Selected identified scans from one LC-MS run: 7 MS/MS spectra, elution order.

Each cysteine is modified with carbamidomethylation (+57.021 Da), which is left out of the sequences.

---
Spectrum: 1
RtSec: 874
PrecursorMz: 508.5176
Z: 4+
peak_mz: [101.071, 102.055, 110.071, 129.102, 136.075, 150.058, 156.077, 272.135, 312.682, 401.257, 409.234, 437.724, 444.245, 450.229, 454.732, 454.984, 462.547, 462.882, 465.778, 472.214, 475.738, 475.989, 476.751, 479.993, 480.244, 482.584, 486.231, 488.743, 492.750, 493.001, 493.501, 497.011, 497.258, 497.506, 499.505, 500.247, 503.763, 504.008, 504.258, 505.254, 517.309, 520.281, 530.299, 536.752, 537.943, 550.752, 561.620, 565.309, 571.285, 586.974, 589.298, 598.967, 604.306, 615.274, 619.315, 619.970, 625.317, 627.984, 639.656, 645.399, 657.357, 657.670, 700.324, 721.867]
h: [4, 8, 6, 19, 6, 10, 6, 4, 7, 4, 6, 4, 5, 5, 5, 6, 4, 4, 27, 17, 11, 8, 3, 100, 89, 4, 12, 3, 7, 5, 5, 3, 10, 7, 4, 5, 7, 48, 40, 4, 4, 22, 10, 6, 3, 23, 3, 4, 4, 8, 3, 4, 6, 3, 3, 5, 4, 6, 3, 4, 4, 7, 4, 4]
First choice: RDAEVERDEERKQRTL as its M+1 isotope (near certain)
Monoisotopic mass: 2029.0301 Da; Share of listed intensity explained: 42%
Annotated peaks:
101.071: imm. Q
102.055: imm. E
272.135: b2
401.257: y6++
444.245: y10+++
462.547: b11+++
462.882: b11+++ M+1
465.778: y7++
472.214: b4
486.231: b8++
500.247: VERD internal
503.763: p-H2O++++
504.008: p-NH3++++
504.258: p-NH3++++ M+1
505.254: b12+++
517.309: y4
520.281: y12+++
530.299: y8++
550.752: b9++
571.285: b5
586.974: y14+++
615.274: b10++
625.317: y15+++
645.399: y5
657.357: y10-NH3++
700.324: b6
721.867: y11-NH3++

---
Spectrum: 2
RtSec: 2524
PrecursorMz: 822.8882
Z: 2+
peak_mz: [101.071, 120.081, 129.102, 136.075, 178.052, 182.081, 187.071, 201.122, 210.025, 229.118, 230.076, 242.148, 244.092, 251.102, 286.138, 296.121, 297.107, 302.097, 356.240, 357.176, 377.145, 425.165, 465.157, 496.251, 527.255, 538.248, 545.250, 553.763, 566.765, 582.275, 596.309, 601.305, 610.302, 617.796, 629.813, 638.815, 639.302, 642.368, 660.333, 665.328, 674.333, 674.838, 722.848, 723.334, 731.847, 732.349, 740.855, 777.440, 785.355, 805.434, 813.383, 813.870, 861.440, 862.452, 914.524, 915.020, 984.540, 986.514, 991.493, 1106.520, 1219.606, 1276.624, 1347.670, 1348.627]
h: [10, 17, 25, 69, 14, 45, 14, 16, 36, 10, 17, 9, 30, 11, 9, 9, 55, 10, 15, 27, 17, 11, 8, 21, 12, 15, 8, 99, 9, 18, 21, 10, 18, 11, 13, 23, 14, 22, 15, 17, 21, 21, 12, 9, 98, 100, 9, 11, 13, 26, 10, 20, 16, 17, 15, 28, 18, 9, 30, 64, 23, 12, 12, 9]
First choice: RAKTGGAYGEDLGADY as its M+1 isotope (near certain)
Monoisotopic mass: 1642.7587 Da; Share of listed intensity explained: 73%
Annotated peaks:
136.075: imm. Y
182.081: y1
187.071: GE internal
201.122: DL-CO internal
229.118: DL internal
242.148: LGA internal
244.092: GAD internal
286.138: DLG internal
297.107: y2
302.097: GED internal
356.240: b3
357.176: DLGA internal
425.165: y4
465.157: YGED internal
496.251: b10++
538.248: y5
545.250: b11-NH3++
553.763: b11++
601.305: b12-H2O++
610.302: b12++
629.813: b13-H2O++
638.815: b13++
642.368: b7
665.328: b14-H2O++
674.333: b14++
674.838: b14++ M+1
722.848: b15-H2O++
723.334: b15-NH3++
731.847: b15++
732.349: b15++ M+1
805.434: b8
813.383: p-H2O++
813.870: p-NH3++
862.452: b9
991.493: b10
1106.520: b11
1219.606: b12
1276.624: b13
1347.670: b14

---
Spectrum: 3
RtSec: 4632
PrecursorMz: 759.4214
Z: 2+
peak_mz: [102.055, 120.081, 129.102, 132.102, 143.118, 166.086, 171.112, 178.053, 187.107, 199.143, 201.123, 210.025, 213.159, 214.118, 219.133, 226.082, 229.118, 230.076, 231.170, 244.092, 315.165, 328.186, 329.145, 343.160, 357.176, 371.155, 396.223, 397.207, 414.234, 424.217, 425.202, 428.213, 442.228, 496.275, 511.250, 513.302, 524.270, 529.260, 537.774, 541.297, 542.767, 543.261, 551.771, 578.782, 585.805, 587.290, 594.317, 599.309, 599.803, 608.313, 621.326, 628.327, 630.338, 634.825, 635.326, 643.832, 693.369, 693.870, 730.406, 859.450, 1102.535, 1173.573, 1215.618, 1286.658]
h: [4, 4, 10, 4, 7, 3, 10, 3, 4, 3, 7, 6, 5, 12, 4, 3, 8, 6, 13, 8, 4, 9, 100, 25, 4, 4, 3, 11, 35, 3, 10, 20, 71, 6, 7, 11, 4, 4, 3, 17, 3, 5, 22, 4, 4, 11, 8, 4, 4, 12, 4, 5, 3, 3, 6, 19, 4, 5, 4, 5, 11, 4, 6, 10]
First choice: KGKESSIENEIAVL as its M+1 isotope (very likely)
Monoisotopic mass: 1515.8144 Da; Share of listed intensity explained: 27%
Annotated peaks:
102.055: imm. E
132.102: y1
213.159: y2-H2O
231.170: y2
315.165: GKE internal
357.176: IEN internal
428.213: NEIA internal
542.767: b10-H2O++
543.261: b10-NH3++
551.771: b10++
599.309: b6-H2O
599.803: b11-NH3++
608.313: b11++
634.825: b12-H2O++
635.326: b12-H2O++ M+1
643.832: b12++
693.369: b13++
693.870: b13++ M+1
730.406: b7
859.450: b8
1102.535: b10
1215.618: b11
1286.658: b12

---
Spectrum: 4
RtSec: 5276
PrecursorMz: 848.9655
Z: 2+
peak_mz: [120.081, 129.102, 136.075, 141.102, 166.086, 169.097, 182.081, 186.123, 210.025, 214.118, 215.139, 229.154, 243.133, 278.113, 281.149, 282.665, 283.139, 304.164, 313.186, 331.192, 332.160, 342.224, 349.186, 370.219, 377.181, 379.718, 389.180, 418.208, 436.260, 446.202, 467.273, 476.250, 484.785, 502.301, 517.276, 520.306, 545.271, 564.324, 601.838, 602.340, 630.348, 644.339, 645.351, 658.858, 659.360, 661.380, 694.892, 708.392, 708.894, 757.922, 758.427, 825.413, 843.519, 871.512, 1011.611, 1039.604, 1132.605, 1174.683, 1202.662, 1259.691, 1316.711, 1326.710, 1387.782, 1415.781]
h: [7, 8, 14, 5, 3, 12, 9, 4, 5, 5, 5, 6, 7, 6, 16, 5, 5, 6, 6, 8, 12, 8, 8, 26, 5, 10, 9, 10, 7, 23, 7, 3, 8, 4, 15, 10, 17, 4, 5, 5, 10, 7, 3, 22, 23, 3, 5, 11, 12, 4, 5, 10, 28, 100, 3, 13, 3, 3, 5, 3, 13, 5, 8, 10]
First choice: RAAAPPPPIPAYGGVVY as its M+1 isotope (near certain)
Monoisotopic mass: 1694.9144 Da; Share of listed intensity explained: 81%
Annotated peaks:
136.075: imm. Y
141.102: AP-CO internal
169.097: AP internal
182.081: y1
214.118: AAA internal
278.113: YGG internal
281.149: y2
313.186: GGVV internal
332.160: PAY internal
342.224: a4
370.219: b4
377.181: YGGV internal
379.718: b8++
389.180: PAYG internal
436.260: b9++
446.202: PAYGG internal
467.273: b5
484.785: b10++
502.301: PPPPI internal
520.306: b11++
545.271: PAYGGV internal
564.324: b6
601.838: b12++
602.340: b12++ M+1
630.348: b13++
658.858: b14++
659.360: b14++ M+1
661.380: b7
708.392: b15++
708.894: b15++ M+1
757.922: b16++
758.427: b8
825.413: y8
843.519: a9
871.512: b9
1011.611: a11
1039.604: b11
1132.605: y11
1202.662: b12
1259.691: b13
1316.711: b14
1326.710: y13
1387.782: a15
1415.781: b15

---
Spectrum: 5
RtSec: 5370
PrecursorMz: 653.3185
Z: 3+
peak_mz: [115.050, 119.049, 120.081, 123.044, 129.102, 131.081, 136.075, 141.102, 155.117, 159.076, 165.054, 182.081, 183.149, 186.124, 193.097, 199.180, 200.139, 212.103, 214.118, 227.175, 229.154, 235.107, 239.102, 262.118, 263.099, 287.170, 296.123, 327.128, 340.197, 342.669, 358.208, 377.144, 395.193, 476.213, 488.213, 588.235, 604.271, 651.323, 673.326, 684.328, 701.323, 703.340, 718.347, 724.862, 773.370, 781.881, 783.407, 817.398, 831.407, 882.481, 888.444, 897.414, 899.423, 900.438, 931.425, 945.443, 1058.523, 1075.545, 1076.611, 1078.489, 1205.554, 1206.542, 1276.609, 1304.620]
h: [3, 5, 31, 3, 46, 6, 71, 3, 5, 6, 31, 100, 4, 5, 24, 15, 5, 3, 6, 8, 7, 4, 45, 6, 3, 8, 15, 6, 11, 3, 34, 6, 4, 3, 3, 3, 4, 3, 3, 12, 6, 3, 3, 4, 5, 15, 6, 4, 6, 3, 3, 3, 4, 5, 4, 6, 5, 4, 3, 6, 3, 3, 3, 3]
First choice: SAKAPNDFNLKDFNVGGY as its M+1 isotope (near certain)
Monoisotopic mass: 1955.9377 Da; Share of listed intensity explained: 65%
Annotated peaks:
115.050: GG internal
120.081: imm. F
131.081: a2
136.075: imm. Y
159.076: b2
182.081: y1
186.124: NV-CO internal
200.139: AK internal
212.103: PN internal
214.118: NV internal
239.102: y2
262.118: FN internal
287.170: b3
296.123: y3
327.128: PND internal
340.197: b4-H2O
342.669: b7++
358.208: b4
377.144: NDF internal
395.193: y4
476.213: DFNV internal
651.323: b12++
684.328: b7
701.323: PNDFNL internal
724.862: b13++
773.370: b14-NH3++
781.881: b14++
888.444: b17++
899.423: y8
945.443: b9
1058.523: b10

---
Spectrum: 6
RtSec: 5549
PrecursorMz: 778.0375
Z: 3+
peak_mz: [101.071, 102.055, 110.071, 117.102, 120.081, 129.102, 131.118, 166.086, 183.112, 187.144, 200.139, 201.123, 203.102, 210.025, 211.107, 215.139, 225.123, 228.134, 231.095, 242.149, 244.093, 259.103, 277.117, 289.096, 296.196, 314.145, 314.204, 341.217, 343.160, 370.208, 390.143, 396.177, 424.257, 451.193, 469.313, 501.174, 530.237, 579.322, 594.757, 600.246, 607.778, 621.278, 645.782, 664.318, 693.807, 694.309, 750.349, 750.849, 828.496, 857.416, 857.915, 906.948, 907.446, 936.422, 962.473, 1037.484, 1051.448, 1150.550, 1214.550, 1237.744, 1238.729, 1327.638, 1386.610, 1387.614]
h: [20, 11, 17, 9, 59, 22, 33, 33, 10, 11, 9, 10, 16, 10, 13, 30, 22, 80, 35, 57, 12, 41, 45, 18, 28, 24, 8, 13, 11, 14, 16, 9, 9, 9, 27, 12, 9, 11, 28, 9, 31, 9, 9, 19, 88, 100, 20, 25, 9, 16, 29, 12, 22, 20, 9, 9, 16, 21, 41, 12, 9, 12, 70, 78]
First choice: GSNMQVTLIPTHDSEVMREW as its M+2 isotope (near certain)
Monoisotopic mass: 2329.0831 Da; Share of listed intensity explained: 46%
Annotated peaks:
101.071: imm. Q
102.055: imm. E
110.071: imm. H
259.103: b3
296.196: VTL-H2O internal
314.204: VTL internal
390.143: b4
451.193: PTHD internal
501.174: b5-NH3
594.757: y9++
600.246: b6-NH3
621.278: y4
693.807: y11++
694.309: y11++ M+1
750.349: y12++
750.849: y12++ M+1
857.416: y14++
857.915: y14++ M+1
906.948: y15++
907.446: y15++ M+1
936.422: y7
962.473: y16-NH3++
1051.448: y8
1386.610: y11
1387.614: y11 M+1

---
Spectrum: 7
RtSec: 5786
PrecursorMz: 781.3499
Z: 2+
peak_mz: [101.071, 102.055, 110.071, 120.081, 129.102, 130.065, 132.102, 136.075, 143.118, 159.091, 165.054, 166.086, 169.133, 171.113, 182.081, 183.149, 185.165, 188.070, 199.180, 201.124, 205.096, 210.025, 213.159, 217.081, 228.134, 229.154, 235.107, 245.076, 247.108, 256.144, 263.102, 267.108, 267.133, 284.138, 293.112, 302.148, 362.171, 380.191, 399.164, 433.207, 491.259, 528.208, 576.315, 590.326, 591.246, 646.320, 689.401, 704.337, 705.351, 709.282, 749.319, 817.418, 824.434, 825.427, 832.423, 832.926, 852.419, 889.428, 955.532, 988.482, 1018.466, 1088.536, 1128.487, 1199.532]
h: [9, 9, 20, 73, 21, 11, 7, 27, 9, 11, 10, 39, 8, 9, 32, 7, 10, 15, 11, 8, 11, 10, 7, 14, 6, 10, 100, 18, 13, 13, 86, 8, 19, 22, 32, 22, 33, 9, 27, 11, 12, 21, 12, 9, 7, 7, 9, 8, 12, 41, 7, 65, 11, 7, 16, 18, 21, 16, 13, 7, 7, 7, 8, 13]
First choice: DFVASKGFPWDEY as its M+1 isotope (very likely)
Monoisotopic mass: 1559.6933 Da; Share of listed intensity explained: 58%
Annotated peaks:
102.055: imm. E
120.081: imm. F
136.075: imm. Y
143.118: VA-CO internal
159.091: imm. W
171.113: VA internal
182.081: y1
205.096: GF internal
217.081: DE-CO internal
235.107: a2
245.076: DE internal
256.144: PW-CO internal
263.102: b2
284.138: PW internal
293.112: y2-H2O
302.148: GFP internal
362.171: b3
399.164: PWD internal
433.207: b4
528.208: PWDE internal
705.351: b7
709.282: y5
852.419: b8
1128.487: y9
1199.532: y10

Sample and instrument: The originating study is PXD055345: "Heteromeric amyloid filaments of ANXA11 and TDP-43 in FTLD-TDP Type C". The material is from Homo sapiens. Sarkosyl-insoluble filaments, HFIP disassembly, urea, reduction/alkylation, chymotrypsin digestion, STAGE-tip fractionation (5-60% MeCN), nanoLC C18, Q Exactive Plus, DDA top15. Experimental condition: material: prefrontal cortex, sarkosyl-insoluble filament extract; clinical group: FTLD-TDP type C; extract: sarkosyl-insoluble, chymotrypsin digest; fraction: 1. The protease here was chymotrypsin. Note that the data were acquired on Q Exactive Plus with HCD fragmentation.